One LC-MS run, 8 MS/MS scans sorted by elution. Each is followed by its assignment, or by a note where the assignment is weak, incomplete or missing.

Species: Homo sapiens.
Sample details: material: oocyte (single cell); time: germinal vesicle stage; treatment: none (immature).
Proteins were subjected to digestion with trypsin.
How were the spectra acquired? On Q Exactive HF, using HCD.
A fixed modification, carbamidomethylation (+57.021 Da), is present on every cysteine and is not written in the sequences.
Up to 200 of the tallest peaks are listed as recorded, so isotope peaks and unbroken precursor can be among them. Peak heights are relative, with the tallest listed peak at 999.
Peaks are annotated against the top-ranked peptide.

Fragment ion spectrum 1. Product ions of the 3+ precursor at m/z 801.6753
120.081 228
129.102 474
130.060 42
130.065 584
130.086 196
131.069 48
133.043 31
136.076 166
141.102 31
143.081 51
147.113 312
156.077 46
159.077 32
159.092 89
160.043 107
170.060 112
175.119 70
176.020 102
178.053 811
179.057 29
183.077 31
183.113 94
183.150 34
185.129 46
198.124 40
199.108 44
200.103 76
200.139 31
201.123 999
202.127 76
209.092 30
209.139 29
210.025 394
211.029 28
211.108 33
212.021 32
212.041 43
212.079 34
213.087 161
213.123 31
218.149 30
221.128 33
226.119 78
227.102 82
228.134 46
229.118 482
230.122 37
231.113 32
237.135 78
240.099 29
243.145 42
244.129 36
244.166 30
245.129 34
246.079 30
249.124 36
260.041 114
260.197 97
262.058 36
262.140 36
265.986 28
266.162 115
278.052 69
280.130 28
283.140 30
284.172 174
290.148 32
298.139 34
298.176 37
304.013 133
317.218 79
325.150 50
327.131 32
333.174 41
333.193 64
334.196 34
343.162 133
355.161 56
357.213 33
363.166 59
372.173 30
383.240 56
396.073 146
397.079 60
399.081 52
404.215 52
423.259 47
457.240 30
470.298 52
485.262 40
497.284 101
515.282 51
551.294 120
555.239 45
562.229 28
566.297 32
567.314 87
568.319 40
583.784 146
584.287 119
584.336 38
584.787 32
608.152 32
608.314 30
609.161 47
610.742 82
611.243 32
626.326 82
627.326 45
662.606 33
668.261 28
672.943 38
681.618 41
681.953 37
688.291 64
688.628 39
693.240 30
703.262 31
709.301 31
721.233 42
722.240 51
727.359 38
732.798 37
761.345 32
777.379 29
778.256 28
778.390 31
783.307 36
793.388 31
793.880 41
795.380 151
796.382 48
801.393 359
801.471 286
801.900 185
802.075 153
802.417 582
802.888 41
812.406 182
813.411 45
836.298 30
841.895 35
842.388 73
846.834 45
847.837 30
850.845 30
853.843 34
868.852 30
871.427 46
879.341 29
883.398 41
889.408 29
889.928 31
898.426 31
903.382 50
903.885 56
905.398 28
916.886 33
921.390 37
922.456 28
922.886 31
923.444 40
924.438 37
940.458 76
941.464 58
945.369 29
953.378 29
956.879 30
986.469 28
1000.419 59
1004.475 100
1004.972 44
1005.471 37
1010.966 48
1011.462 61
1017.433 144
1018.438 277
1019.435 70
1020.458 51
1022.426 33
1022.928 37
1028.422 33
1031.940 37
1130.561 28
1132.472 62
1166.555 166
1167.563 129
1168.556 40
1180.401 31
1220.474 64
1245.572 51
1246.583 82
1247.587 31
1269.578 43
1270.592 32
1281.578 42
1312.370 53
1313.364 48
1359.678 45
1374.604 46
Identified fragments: y1+ 147.113 | y2+ 284.172 | y3+ 383.240 | y4+ 497.284 | y5+ 626.326 | y6+ 812.406 | y7+ 940.458 | y9+ 1166.555 | y9++ 583.784 | y10+ 1281.578 | y14++ 841.895 | y15++ 898.426 | y17++ 1004.475 | b3+ 396.073 | b5+ 608.152 | b6+ 721.233 | b7+ 778.256 | y1-H2O+ 129.102 | y1-NH3+ 130.086 | y2-H2O+ 266.162 | y5-H2O+ 608.314 | y6-NH3+ 795.380 | y7-H2O+ 922.456 | y7-NH3+ 923.444 | y15-NH3++ 889.928 | a6+ 693.240 | Imm-W 159.092 | b3+ iso1 397.079 | y9++ iso1 584.287 | y9++ iso2 584.787 | y5+ iso1 627.326 | y6-NH3+ iso1 796.382 | y6+ iso1 813.411 | y7+ iso1 941.464 | y17++ iso1 1004.972 | y17++ iso2 1005.471 | y9+ iso1 1167.563
Candidate peptides:
  DLNPDIGTDKDPEQWENVHK and an iron(III) ion in place of three protons (+52.911 Da), position not fixed by the fragments, probability 0.90

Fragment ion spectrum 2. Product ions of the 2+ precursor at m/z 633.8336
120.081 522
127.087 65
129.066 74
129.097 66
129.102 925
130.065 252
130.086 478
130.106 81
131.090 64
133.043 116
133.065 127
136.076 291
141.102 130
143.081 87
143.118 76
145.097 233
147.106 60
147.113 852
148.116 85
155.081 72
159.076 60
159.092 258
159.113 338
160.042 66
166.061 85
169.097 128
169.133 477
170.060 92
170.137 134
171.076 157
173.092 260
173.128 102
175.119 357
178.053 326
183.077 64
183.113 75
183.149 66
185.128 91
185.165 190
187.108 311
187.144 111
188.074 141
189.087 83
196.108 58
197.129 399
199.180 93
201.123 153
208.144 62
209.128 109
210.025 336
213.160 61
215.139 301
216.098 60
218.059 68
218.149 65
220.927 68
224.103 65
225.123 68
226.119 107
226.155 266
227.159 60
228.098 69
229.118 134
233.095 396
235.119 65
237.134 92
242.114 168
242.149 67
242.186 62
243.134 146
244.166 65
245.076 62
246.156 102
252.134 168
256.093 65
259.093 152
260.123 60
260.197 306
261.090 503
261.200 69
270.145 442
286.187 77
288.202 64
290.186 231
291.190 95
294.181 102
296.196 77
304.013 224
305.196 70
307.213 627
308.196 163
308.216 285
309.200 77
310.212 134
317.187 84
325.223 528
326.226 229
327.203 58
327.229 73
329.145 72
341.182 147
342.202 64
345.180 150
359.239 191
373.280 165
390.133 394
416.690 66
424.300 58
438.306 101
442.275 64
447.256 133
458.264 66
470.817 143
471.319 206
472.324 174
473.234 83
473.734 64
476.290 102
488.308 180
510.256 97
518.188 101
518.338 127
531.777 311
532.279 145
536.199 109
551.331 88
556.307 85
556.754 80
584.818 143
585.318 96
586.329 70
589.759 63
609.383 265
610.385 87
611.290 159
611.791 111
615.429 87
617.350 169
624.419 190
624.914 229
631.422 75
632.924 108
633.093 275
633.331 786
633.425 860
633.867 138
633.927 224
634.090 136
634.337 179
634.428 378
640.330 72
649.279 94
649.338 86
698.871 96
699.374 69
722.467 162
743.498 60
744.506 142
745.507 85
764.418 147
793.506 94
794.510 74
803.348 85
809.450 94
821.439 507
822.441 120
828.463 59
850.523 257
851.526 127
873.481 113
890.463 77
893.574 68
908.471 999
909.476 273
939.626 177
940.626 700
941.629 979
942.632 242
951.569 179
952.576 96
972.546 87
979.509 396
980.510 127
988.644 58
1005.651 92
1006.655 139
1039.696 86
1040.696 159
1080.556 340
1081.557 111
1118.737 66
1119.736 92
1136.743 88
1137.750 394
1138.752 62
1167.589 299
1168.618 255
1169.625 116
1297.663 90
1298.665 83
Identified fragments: y1+ 147.113 | y2+ 260.197 | y3+ 373.280 | y4+ 488.308 | y5+ 617.350 | y6+ 764.418 | y7+ 821.439 | y8+ 908.471 | y9+ 979.509 | y10+ 1080.556 | y11+ 1167.589 | b2+ 187.108 | y1-H2O+ 129.102 | y1-NH3+ 130.086 | y2-H2O+ 242.186 | y8-H2O+ 890.463 | y10-H2O++ 531.777 | b2-H2O+ 169.097 | b3-H2O+ 270.145 | b4-H2O+ 341.182 | a2+ 159.113 | int ASG 216.098 | int STA-H2O 242.114 | int STA 260.123 | int DLL 342.202 | Imm-F 120.081 | y1-H2O+ iso1 130.106 | y1-NH3+ iso1 131.090 | y1+ iso1 148.116 | y2+ iso1 261.200 | y10-H2O++ iso1 532.279 | y7+ iso1 822.441 | y8+ iso1 909.476 | y9+ iso1 980.510 | y10+ iso1 1081.557
Candidate peptides:
  VSTASGFEDLLK, probability 0.99

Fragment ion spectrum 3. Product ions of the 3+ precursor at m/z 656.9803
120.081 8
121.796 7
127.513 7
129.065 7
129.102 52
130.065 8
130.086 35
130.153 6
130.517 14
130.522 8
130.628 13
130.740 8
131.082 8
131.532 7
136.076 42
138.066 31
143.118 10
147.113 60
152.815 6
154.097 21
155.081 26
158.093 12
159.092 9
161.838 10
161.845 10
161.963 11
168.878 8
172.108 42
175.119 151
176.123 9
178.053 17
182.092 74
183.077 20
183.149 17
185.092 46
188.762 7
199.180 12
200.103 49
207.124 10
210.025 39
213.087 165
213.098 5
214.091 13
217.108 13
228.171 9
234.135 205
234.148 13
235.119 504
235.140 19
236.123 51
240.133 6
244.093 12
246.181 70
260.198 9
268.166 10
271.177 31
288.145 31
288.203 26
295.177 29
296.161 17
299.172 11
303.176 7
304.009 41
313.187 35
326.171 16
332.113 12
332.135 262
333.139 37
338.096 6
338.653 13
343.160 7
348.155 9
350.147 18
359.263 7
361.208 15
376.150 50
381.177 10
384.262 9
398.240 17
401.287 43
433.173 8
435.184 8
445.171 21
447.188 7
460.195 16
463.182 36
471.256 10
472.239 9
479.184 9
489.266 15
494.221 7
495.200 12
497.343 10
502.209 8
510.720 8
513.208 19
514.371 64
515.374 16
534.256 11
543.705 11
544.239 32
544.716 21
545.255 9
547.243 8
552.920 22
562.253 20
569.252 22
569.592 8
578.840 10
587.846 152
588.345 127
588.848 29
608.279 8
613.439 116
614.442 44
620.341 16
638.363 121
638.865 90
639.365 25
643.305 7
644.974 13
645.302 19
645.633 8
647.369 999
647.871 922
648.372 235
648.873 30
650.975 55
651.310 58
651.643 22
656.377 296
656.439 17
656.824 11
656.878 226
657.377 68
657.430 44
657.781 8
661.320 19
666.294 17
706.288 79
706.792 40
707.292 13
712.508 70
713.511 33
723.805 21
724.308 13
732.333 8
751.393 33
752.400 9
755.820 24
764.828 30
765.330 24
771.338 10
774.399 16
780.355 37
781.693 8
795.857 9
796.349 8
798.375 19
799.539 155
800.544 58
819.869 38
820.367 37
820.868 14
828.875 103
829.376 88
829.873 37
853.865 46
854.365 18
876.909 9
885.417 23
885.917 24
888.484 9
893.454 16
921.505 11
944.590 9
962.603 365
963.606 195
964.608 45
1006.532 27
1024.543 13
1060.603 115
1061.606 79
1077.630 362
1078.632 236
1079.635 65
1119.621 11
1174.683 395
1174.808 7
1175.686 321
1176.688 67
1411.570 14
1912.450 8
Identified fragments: y1+ 147.113 | y2+ 246.181 | y3+ 361.208 | y4+ 489.266 | y6+ 751.393 | y8+ 921.505 | y11++ 666.294 | y12++ 723.805 | y13++ 780.355 | y14++ 828.875 | y14+++ 552.920 | y15++ 885.417 | b2+ 200.103 | b3+ 313.187 | y1-H2O+ 129.102 | y1-NH3+ 130.086 | y2-H2O+ 228.171 | y4-H2O+ 471.256 | y4-NH3+ 472.239 | y13-H2O++ 771.338 | y14-H2O++ 819.869 | y15-NH3++ 876.909 | b2-H2O+ 182.092 | b2-NH3+ 183.077 | b3-H2O+ 295.177 | b3-NH3+ 296.161 | b6-H2O+ 620.341 | a2+ 172.108 | precursor-H2O+++ 650.975 | Imm-Y 136.076 | precursor-H2O+++ iso1 651.310 | precursor-H2O+++ iso2 651.643 | y12++ iso1 724.308 | y6+ iso1 752.400 | y14-H2O++ iso1 820.367 | y14-H2O++ iso2 820.868 | y14++ iso1 829.376 | y14++ iso2 829.873 | y15++ iso1 885.917
Candidate peptides:
  QAIPLDENEGIYVQDVK + a calcium ion in place of two protons (+37.947 Da) (site open), probability 0.75

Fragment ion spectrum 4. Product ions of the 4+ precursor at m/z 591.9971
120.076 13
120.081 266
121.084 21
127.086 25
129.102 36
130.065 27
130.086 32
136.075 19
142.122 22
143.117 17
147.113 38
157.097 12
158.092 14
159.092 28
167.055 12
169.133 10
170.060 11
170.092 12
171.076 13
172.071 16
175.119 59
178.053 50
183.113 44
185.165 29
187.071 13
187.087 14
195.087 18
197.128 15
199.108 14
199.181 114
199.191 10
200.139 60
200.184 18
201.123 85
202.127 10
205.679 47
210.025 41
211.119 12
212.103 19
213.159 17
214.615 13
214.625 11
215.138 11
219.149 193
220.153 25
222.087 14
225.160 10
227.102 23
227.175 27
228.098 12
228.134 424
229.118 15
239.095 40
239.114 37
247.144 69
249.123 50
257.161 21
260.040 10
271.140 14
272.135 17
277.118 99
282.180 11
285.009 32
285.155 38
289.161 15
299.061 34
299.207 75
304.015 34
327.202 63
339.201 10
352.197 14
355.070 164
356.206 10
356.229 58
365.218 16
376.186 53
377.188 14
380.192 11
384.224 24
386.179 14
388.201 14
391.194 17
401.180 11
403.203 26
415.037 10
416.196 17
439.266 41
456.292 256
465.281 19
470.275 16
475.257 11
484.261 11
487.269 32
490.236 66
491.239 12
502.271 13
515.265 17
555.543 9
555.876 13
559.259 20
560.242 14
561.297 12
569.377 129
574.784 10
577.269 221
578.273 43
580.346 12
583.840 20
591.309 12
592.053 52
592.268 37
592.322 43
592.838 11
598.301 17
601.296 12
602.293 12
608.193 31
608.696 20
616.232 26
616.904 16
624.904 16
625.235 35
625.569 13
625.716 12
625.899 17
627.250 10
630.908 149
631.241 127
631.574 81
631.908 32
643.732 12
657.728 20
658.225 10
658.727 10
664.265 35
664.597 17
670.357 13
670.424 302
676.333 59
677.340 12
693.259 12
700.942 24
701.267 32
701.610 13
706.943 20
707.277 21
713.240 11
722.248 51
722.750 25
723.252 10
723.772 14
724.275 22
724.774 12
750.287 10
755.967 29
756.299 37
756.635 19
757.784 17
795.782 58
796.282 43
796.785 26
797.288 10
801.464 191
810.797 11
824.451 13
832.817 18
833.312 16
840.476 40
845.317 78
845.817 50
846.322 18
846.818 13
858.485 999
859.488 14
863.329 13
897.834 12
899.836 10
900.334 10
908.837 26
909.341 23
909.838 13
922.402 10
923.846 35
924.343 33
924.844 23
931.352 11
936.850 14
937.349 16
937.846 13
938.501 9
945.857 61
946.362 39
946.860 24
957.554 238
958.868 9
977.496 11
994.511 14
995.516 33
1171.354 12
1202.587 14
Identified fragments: y1+ 175.119 | y2+ 289.161 | y3+ 403.203 | y4+ 490.236 | y5+ 577.269 | y6+ 676.333 | y10++ 625.716 | y12++ 723.772 | y14++ 832.817 | y16++ 945.857 | b2+ 247.144 | b3+ 376.186 | b4+ 475.257 | y1-NH3+ 158.092 | y2-NH3+ 272.135 | y3-NH3+ 386.179 | y5-H2O+ 559.259 | y5-NH3+ 560.242 | y16-H2O++ 936.850 | a2+ 219.149 | Imm-F 120.081 | Imm-F iso1 121.084 | a2+ iso1 220.153 | b3+ iso1 377.188 | y4+ iso1 491.239 | y5+ iso1 578.273 | y6+ iso1 677.340 | y12++ iso1 724.275 | y12++ iso2 724.774 | y14++ iso1 833.312 | y16-H2O++ iso1 937.349 | y16-H2O++ iso2 937.846 | y16++ iso1 946.362 | y16++ iso2 946.860
Candidate peptides:
  VFEVPEMSPVTCCDVSSNNR, carrying a potassium ion in place of a proton (+37.956 Da) at an undetermined site, probability 0.75

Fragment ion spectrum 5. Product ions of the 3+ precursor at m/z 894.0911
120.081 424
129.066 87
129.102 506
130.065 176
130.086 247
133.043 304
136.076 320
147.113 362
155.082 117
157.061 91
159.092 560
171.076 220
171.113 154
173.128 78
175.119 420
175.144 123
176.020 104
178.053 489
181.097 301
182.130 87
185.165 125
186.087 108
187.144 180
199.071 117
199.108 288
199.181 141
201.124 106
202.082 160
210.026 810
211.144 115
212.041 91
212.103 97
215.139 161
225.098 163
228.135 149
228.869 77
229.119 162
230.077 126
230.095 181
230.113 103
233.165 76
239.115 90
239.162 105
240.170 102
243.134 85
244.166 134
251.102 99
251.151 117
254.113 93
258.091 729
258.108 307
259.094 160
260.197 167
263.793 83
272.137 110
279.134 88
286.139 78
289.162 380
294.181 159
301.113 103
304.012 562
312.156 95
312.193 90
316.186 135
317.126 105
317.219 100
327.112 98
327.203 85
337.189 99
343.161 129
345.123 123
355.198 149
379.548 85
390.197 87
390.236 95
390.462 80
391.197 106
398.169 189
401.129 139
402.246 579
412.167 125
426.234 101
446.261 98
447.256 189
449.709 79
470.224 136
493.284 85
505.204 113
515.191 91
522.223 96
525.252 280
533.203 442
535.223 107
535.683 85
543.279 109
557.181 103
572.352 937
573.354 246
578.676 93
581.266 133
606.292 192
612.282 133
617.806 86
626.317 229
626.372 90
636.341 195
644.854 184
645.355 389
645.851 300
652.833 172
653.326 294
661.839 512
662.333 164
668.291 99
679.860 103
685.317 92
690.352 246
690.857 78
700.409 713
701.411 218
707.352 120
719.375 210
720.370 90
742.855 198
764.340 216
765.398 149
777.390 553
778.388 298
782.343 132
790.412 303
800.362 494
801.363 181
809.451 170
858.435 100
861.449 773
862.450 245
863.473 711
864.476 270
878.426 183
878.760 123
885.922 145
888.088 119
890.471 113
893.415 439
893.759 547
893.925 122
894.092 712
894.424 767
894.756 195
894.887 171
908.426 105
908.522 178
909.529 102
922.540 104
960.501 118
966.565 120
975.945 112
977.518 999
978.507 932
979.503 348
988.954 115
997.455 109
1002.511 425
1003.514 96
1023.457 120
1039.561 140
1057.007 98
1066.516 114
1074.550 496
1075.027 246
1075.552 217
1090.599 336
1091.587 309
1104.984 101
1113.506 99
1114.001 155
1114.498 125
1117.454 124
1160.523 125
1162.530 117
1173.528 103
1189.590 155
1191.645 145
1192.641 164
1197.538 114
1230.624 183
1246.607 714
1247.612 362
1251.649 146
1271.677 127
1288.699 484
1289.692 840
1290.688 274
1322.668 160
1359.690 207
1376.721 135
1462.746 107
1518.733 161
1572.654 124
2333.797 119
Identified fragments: y1+ 175.119 | y2+ 289.162 | y3+ 402.246 | y5+ 572.352 | y6+ 700.409 | y7+ 863.473 | y8+ 978.507 | y9+ 1091.587 | y10+ 1192.641 | y11+ 1289.692 | y11++ 645.355 | y12+ 1376.721 | y20++ 1074.550 | y23++ 1246.607 | b5+ 533.203 | b8+ 800.362 | y2-NH3+ 272.137 | y11-H2O+ 1271.677 | y11-H2O++ 636.341 | y12-NH3+ 1359.690 | y12-H2O++ 679.860 | b2-H2O+ 171.076 | b3-H2O+ 258.108 | b5-H2O+ 515.191 | b8-H2O+ 782.343 | b16-NH3+ 1572.654 | precursor-H2O+++ 888.088 | precursor+++ 894.092 | int TSP 286.139 | int PTL-H2O 294.181 | int PTL 312.193 | int SPC-H2O 327.112 | int SPC 345.123 | int PGIS 355.198 | int PCPG 412.167 | int PCPGI 525.252 | int PCPGIS 612.282 | Imm-C(cam) 133.043 | Imm-Y 136.076 | y5+ iso1 573.354 | y11++ iso1 645.851 | y6+ iso1 701.411 | b8+ iso1 801.363 | y7+ iso1 864.476 | precursor+++ iso1 894.424 | precursor+++ iso2 894.756 | y8+ iso1 979.503 | y11+ iso1 1290.688
Candidate peptides:
  STSPCPGISNSESSPTLN(deam)YQGILNR, probability 0.65
  STSPCPGISN(deam)SESSPTLNYQGILNR, probability 0.20

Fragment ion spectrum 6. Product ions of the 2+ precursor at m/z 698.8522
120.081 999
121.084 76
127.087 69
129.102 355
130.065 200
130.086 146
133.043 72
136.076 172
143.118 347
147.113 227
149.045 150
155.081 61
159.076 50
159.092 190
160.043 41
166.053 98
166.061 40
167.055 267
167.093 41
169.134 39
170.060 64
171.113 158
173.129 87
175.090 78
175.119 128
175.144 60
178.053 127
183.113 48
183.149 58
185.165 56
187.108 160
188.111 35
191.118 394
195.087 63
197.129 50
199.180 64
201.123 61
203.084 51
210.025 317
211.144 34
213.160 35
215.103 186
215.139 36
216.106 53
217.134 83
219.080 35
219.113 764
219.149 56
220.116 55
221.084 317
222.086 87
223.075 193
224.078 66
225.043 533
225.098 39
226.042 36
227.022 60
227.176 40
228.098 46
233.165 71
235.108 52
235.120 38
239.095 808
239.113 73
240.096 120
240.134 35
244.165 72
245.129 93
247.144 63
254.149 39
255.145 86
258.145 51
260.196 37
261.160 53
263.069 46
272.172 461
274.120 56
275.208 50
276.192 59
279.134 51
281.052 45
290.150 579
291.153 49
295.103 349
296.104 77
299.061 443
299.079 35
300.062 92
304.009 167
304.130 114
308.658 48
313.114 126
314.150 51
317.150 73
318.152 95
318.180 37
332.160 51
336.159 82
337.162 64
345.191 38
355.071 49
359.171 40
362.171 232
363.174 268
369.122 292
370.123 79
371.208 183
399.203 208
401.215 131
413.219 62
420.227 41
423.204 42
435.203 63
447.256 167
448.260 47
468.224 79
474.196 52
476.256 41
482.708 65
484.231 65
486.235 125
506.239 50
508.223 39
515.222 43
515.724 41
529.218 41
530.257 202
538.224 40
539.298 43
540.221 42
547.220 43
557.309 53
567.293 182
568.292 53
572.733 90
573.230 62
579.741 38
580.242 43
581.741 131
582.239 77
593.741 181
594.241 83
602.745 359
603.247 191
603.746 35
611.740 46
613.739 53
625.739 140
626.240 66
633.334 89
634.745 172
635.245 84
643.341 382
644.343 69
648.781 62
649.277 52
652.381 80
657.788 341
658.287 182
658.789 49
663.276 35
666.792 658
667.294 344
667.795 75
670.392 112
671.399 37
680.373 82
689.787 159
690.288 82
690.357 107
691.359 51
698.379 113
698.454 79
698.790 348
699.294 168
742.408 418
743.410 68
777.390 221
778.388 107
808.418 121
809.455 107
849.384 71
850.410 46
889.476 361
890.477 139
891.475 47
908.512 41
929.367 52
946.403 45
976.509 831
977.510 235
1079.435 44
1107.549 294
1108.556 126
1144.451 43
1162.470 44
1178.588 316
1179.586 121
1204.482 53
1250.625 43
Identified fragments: y1+ 175.119 | y2+ 272.172 | y3+ 401.215 | y4+ 530.257 | y5+ 643.341 | y6+ 742.408 | y7+ 889.476 | y8+ 976.509 | y9+ 1107.549 | y10+ 1178.588 | b2+ 219.113 | b3+ 290.150 | b5+ 508.223 | y2-NH3+ 255.145 | a2+ 191.118 | int AAM 274.120 | Imm-F 120.081 | Imm-F iso1 121.084 | b2+ iso1 220.116 | b3+ iso1 291.153 | y5+ iso1 644.343 | y6+ iso1 743.410 | y7+ iso1 890.477 | y7+ iso2 891.475 | y8+ iso1 977.510 | y9+ iso1 1108.556 | y10+ iso1 1179.586
Candidate peptides:
  FAAMSFVLEEPR, probability 0.99

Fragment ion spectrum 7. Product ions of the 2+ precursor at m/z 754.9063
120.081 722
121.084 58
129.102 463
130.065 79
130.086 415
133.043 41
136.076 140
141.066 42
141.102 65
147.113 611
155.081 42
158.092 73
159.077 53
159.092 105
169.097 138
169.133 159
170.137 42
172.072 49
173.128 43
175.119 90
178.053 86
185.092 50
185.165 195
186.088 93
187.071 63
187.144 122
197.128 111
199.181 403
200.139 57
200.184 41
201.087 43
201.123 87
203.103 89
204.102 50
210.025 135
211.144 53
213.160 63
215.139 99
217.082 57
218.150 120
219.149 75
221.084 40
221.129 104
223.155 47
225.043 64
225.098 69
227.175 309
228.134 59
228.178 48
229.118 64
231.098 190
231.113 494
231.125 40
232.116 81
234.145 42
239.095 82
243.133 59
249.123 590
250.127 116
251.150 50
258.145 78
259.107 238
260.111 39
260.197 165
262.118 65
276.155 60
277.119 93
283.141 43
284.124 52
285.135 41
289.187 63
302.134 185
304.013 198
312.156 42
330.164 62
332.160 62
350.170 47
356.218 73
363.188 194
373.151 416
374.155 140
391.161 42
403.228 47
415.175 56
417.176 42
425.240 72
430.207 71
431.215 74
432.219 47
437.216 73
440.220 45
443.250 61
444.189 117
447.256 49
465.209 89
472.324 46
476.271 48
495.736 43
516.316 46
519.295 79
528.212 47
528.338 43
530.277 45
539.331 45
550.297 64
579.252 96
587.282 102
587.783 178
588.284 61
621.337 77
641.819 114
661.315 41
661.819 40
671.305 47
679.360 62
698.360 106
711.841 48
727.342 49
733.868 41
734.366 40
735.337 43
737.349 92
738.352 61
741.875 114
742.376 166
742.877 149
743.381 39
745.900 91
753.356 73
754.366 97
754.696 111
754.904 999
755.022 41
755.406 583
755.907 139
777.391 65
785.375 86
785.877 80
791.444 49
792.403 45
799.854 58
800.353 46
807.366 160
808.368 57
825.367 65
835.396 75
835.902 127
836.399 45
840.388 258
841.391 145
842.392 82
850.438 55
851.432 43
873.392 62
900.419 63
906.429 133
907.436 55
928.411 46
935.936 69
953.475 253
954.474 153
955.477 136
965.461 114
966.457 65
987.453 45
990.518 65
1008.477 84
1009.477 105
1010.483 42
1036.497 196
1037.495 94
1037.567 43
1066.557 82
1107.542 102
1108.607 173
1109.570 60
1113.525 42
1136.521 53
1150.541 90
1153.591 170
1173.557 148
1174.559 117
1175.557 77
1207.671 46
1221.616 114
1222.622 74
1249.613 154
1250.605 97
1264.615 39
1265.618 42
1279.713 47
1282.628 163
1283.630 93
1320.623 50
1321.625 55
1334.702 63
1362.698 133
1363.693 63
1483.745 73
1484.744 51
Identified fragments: y1+ 147.113 | y2+ 260.197 | y4+ 519.295 | y7+ 840.388 | y8+ 953.475 | y9+ 1066.557 | y10+ 1153.591 | y11+ 1282.628 | y11++ 641.819 | y12++ 698.360 | b2+ 227.175 | b3+ 356.218 | b4+ 443.250 | b9+ 990.518 | b10+ 1150.541 | b11+ 1249.613 | b12+ 1362.698 | y1-H2O+ 129.102 | y1-NH3+ 130.086 | y11-H2O+ 1264.615 | b4-H2O+ 425.240 | a2+ 199.181 | a11+ 1221.616 | a12+ 1334.702 | precursor-H2O++ 745.900 | precursor++ 754.904 | int LES-H2O 312.156 | int LES 330.164 | Imm-C(cam) 133.043 | a2+ iso1 200.184 | b2+ iso1 228.178 | precursor++ iso1 755.406 | precursor++ iso2 755.907 | y7+ iso1 841.391 | y7+ iso2 842.392 | y8+ iso1 954.474 | y8+ iso2 955.477 | a11+ iso1 1222.622 | y11-H2O+ iso1 1265.618 | y11+ iso1 1283.630 | b12+ iso1 1363.693
Candidate peptides:
  LLESLISPDCVLK with a sodium ion in place of a proton (+21.982 Da); the site is not settled, probability 0.90

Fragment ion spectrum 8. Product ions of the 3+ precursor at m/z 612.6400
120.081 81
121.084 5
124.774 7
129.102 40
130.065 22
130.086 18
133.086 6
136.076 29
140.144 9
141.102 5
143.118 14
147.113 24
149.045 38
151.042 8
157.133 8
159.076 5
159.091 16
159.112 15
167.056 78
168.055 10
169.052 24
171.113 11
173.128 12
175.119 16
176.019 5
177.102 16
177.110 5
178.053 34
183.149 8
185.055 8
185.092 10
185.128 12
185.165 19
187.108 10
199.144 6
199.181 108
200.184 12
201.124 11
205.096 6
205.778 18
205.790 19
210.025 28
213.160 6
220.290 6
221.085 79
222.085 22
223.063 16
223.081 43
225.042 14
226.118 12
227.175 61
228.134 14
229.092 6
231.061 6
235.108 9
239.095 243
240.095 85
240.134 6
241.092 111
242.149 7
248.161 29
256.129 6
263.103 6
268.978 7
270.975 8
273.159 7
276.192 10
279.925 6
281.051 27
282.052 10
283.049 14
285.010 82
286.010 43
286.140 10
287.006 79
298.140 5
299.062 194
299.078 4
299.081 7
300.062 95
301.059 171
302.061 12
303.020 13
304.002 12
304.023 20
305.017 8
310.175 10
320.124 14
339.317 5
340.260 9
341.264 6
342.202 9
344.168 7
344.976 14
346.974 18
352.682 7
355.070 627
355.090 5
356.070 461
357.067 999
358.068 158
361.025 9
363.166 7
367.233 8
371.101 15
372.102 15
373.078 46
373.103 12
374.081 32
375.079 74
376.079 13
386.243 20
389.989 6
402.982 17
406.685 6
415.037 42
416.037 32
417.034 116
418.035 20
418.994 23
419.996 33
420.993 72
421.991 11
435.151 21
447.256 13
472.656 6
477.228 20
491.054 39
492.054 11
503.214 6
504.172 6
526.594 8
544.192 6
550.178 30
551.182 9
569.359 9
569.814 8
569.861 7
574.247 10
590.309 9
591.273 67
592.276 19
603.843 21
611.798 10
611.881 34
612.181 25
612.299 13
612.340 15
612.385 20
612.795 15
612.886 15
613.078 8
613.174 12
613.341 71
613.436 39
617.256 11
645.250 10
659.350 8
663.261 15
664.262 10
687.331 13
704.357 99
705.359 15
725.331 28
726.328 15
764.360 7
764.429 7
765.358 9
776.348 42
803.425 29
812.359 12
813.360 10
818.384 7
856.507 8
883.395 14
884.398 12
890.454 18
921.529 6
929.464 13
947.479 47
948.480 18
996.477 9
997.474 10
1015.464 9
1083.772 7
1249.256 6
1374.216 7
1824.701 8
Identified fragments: y1+ 147.113 | y2+ 248.161 | y4+ 477.228 | y5+ 591.273 | y6+ 704.357 | y6++ 352.682 | y7+ 803.425 | y8+ 890.454 | y9+ 947.479 | b2+ 227.175 | b3+ 342.202 | b7+ 776.348 | y1-H2O+ 129.102 | y1-NH3+ 130.086 | y5-NH3+ 574.247 | y6-NH3+ 687.331 | y6-NH3++ 344.168 | y9-H2O+ 929.464 | b10-H2O+ 1015.464 | a2+ 199.181 | Imm-F 120.081 | Imm-F iso1 121.084 | a2+ iso1 200.184 | y5+ iso1 592.276 | y6+ iso1 705.359 | y9+ iso1 948.480
Candidate peptides:
  IIDGFDDLGSVLNNDTK, probability 0.90